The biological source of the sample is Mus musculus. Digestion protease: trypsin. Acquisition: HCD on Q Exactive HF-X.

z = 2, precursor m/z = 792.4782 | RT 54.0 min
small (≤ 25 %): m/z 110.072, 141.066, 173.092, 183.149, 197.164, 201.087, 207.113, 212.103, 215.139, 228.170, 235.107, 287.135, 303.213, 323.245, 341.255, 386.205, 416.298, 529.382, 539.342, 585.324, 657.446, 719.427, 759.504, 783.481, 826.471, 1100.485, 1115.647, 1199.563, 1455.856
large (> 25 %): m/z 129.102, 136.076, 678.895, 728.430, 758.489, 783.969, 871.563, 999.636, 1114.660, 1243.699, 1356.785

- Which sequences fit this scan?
  KVLEDQLTQILRK - confident

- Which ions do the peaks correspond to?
  y1-H2O 129.102
internal LT 215.139
b2 228.170
y2 303.213
b3-H2O 323.245
b3 341.255
y3 416.298
y4 529.382
b5 585.324
y5 657.446
y11^2 678.895
b12^2 719.427
y12^2 728.430
y6 758.489
precursor-NH3^2 783.969
b7 826.471
y8 999.636
y9 1114.660
y10 1243.699
y11 1356.785
y12 1455.856

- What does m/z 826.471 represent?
  The ion b7 gives the peak at m/z 826.471; it corresponds to the first 7 residues (KVLEDQL), charge 1+.

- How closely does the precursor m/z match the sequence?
  Calculated m/z 792.4776 implies an error of +0.8 ppm.